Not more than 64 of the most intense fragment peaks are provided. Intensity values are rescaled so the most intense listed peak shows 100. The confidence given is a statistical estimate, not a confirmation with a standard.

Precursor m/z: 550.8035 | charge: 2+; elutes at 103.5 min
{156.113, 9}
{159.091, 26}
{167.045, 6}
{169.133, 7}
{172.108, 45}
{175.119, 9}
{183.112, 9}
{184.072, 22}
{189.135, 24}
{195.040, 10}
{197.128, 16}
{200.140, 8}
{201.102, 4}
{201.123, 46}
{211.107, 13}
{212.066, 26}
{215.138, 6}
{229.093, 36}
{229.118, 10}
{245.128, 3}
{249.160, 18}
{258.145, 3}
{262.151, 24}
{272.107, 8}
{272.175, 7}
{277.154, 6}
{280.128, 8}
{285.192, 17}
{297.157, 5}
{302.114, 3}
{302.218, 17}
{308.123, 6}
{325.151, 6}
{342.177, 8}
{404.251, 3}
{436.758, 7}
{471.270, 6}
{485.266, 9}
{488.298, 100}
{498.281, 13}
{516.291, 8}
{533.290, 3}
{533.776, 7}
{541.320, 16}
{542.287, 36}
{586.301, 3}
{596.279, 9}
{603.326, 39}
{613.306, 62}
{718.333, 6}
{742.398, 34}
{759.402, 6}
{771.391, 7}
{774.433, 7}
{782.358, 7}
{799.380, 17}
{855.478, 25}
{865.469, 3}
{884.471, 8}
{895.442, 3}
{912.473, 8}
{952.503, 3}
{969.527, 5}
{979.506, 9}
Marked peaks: 189.135 y1, 302.218 y2, 488.298 y3, 603.326 y4, 436.758 y6++, 229.093 b2, 342.177 b3, 498.281 b4, 613.306 b5, 799.380 b6, 912.473 b7, 172.108 y1-NH3, 285.192 y2-NH3, 471.270 y3-NH3, 586.301 y4-NH3, 742.398 y5-NH3, 855.478 y6-NH3, 969.527 y7-NH3, 485.266 y7-NH3++, 212.066 b2-NH3, 325.151 b3-NH3, 596.279 b5-NH3, 782.358 b6-NH3, 895.442 b7-NH3, 771.391 a6, 884.471 a7, 542.287 precursor-NH3++, 302.114 int(DW), 159.091 imm(W)
Possible sequences:
1. NNLRDWLR(me), probability 90%
Mods: methylation on R8
Formula: C48H77N17O13
Bonds covered: 6 of 7
Precursor neutral mass: 1099.592 Da
Order not fixed by the main ion series: none

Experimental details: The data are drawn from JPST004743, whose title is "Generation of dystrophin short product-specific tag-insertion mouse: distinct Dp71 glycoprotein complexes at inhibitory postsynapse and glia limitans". Biological source: Mus musculus. The proteins had been digested by trypsin. Instrument: Q Exactive (fragmentation by HCD).